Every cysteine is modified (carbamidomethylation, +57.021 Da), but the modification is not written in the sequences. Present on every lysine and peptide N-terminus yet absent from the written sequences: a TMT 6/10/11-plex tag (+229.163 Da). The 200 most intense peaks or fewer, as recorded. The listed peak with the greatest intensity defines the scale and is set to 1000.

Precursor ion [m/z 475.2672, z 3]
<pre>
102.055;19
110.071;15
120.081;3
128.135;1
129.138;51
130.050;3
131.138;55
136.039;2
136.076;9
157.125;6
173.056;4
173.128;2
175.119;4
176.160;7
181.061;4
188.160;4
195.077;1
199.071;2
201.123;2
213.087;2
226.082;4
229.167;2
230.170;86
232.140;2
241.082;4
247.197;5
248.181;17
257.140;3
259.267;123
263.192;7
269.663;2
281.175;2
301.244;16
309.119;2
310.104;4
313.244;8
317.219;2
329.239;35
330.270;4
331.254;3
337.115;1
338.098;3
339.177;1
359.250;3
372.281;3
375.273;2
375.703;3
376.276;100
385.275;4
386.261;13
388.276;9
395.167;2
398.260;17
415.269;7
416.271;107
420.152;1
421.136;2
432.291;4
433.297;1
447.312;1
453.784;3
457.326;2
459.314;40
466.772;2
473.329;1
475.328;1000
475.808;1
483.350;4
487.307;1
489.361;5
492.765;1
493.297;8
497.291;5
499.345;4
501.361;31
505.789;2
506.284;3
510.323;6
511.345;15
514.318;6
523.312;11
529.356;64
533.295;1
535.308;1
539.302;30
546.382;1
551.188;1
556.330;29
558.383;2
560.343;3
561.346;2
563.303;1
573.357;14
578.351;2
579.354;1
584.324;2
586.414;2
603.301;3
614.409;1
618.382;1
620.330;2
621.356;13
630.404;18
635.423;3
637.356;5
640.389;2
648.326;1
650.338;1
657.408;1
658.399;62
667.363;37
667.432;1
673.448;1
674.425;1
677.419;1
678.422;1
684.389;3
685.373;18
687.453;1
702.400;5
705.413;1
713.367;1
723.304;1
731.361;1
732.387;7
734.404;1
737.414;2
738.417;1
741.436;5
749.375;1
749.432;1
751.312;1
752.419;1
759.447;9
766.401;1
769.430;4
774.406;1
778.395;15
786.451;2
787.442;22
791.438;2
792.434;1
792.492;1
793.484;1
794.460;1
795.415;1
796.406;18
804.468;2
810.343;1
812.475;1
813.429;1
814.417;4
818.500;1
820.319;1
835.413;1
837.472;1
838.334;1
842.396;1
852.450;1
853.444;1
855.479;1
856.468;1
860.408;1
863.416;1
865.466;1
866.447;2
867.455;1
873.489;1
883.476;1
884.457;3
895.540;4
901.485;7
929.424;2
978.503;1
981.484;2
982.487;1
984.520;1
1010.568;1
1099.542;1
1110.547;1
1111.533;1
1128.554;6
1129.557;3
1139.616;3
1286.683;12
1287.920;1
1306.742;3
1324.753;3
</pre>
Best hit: VSLEENM[+15.9949]K
Certainty: very strong
Chemical formula: C55[13C]8H108N12[15N]2O20S | Precursor error: +0.3 ppm | Explained intensity: 33% | Organism: Bacillus subtilis | Observed mass: 1422.780 Da
Peaks accounted for:
102.06 → imm E
128.14 → reporter ion
129.14 → reporter ion
131.14 → reporter ion
173.13 → int. SL-CO
201.12 → int. SL
230.17 → tag ion
301.24 → a1
329.24 → b1
359.25 → y1-NH3
376.28 → y1
388.28 → a2
398.26 → b2-H2O
416.27 → b2
459.31 → y2-CH4SO
501.36 → a3
506.28 → y2-NH3
511.35 → b3-H2O
523.31 → y2
529.36 → b3
573.36 → y3-CH4SO
620.33 → y3-NH3
630.40 → a4
637.36 → y3
640.39 → b4-H2O
658.40 → b4
702.40 → y4-CH4SO
749.38 → y4-NH3
759.45 → a5
766.40 → y4
769.43 → b5-H2O
787.44 → b5
873.49 → a6
883.48 → b6-H2O
884.46 → b6-NH3
901.49 → b6
984.52 → b7-CH4SO

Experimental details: Source species: Bacillus subtilis PY79. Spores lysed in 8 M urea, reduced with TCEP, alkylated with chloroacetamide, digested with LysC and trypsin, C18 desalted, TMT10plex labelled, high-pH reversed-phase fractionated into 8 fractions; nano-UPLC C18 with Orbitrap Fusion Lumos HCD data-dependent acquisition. Recorded for this sample: strain: PY79; material: mature spores; extract: high pH reversed-phase peptide fraction; fraction: 2. Proteolytic enzyme: trypsin.